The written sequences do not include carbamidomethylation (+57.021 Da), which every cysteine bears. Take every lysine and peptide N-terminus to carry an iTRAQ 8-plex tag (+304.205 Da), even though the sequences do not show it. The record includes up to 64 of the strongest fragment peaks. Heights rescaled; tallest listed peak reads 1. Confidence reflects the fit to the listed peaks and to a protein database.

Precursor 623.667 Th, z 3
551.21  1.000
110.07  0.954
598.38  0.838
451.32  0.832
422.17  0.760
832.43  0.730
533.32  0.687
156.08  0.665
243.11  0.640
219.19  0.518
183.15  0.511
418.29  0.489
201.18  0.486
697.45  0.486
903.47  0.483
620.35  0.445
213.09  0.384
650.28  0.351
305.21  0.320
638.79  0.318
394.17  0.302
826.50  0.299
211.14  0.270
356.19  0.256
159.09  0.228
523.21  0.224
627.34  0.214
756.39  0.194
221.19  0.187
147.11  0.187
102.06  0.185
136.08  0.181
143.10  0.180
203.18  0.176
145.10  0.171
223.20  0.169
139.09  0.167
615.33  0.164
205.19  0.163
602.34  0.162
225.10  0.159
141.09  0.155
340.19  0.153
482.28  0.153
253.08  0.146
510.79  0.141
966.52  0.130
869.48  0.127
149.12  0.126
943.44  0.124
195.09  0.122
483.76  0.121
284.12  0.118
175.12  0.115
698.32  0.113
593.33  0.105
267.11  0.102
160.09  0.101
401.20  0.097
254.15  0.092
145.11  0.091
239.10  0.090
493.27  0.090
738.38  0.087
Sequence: IDSPDAPLEGTIISH [0.99]
Elemental formula: C75[13C]7H133N20[15N]O28 | Calculated mass: 1867.9834 Da | Intensity explained: 38% | Termini: one end was not made by the enzyme | Residues the ladder does not order: P4-D5, G10-I12
Labelled peaks:
551.21  1.000 "?"
110.07  0.954 "imm H"
598.38  0.838 "?"
451.32  0.832 "?"
422.17  0.760 "?"
832.43  0.730 "b_5"
533.32  0.687 "b_2"
156.08  0.665 "y_1"
243.11  0.640 "y_2"
219.19  0.518 "?"
183.15  0.511 "?"
418.29  0.489 "b_1"
201.18  0.486 "?"
697.45  0.486 "?"
903.47  0.483 "b_6"
620.35  0.445 "b_3"
213.09  0.384 "?"
650.28  0.351 "?"
305.21  0.320 "?"
638.79  0.318 "?"
394.17  0.302 "?"
826.50  0.299 "?"
211.14  0.270 "?"
356.19  0.256 "y_3"
159.09  0.228 "?"
523.21  0.224 "?"
627.34  0.214 "y_6"
756.39  0.194 "y_7"
221.19  0.187 "?"
147.11  0.187 "?"
102.06  0.185 "imm E"
136.08  0.181 "?"
143.10  0.180 "?"
203.18  0.176 "?"
145.10  0.171 "?"
223.20  0.169 "?"
139.09  0.167 "?"
615.33  0.164 "?"
205.19  0.163 "?"
602.34  0.162 "b_3-18"
225.10  0.159 "y_2-18"
141.09  0.155 "?"
340.19  0.153 "int PLE"
482.28  0.153 "?"
253.08  0.146 "?"
510.79  0.141 "?"
966.52  0.130 "y_9"
869.48  0.127 "y_8"
149.12  0.126 "?"
943.44  0.124 "?"
195.09  0.122 "?"
483.76  0.121 "y_9(2+)"
284.12  0.118 "int PDA"
175.12  0.115 "?"
698.32  0.113 "?"
593.33  0.105 "?"
267.11  0.102 "?"
160.09  0.101 "?"
401.20  0.097 "int LEGT"
254.15  0.092 "?"
145.11  0.091 "?"
239.10  0.090 "?"
493.27  0.090 "?"
738.38  0.087 "y_7-18"

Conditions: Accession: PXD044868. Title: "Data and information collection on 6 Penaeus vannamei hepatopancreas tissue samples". The biological material was derived from Penaeus vannamei. Conditions of this sample: material: hepatopancreas; treatment: white spot syndrome virus infection; time: 12 h post infection. Proteolysis: trypsin. Analysis was carried out on Q Exactive HF.